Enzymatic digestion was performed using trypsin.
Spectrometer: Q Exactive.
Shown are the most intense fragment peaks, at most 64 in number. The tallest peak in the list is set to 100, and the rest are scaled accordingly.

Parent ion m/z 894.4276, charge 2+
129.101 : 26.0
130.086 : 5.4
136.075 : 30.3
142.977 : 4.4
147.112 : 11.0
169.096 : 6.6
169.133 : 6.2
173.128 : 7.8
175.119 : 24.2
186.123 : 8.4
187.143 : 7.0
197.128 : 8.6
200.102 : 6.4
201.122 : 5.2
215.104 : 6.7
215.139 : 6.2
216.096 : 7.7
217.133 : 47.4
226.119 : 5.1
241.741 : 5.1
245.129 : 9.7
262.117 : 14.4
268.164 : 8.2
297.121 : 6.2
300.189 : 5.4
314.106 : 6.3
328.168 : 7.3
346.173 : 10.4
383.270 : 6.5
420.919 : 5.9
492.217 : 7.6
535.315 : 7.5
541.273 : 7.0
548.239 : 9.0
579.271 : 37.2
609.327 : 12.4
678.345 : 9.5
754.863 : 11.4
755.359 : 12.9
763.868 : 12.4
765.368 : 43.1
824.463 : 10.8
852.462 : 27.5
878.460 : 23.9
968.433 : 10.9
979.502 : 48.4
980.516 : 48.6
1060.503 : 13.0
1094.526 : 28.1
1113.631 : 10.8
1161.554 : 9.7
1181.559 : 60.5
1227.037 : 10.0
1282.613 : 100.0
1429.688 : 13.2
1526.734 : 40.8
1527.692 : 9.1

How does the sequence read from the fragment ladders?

At charge 2+, a precursor m/z of 894.4276 gives a neutral mass of 1786.841 Da.

y series from the C-terminal end, starting value H2O + H+ (19.018):
y1 175.119: +156.101 = R
y ion 579.271: +404.152 = an unread stretch
y ion 678.345: +99.074 = V
y ion 765.368: +87.023 = S
y ion 878.460: +113.092 = L/I
y ion 979.502: +101.042 = T
y ion 1094.526: +115.024 = D
y ion 1181.559: +87.033 = S
y ion 1282.613: +101.054 = T
y ion 1429.688: +147.075 = F
y ion 1526.734: +97.046 = P
Interval from the last y ion to the full peptide (MH+): 261.11 = a gap that fits F + N (order open)

The steps fix [261.11 Da]PFTSDTLSV[404.152 Da]R, where a mass stands for residues that they leave open. Any L could be I.

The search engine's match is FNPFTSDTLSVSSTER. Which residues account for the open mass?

Gap 261.11 -> FN (261.111)
Gap 404.152 -> SSTE (404.154)
Its calculated mass is 1786.837 Da, and the precursor gives 1786.841.

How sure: 0.99
Annotation:
| m/z | ion |
|---|---|
| 173.13 | int. LS-28 |
| 175.12 | y1 |
| 187.14 | int. TL-28 |
| 197.13 | int. TL-18 |
| 201.12 | int. LS |
| 215.14 | int. TL |
| 217.13 | int. PF-28 |
| 245.13 | int. PF |
| 262.12 | b2 |
| 300.19 | int. LSV |
| 328.17 | int. PFT-18 |
| 346.17 | int. PFT |
| 579.27 | y5 |
| 678.35 | y6 |
| 754.86 | y14-18^2 |
| 755.36 | y14-17^2 |
| 763.87 | y14^2 |
| 765.37 | y7 |
| 878.46 | y8 |
| 979.50 | y9 |
| 1094.53 | y10 |
| 1181.56 | y11 |
| 1282.61 | y12 |
| 1429.69 | y13 |
| 1526.73 | y14 |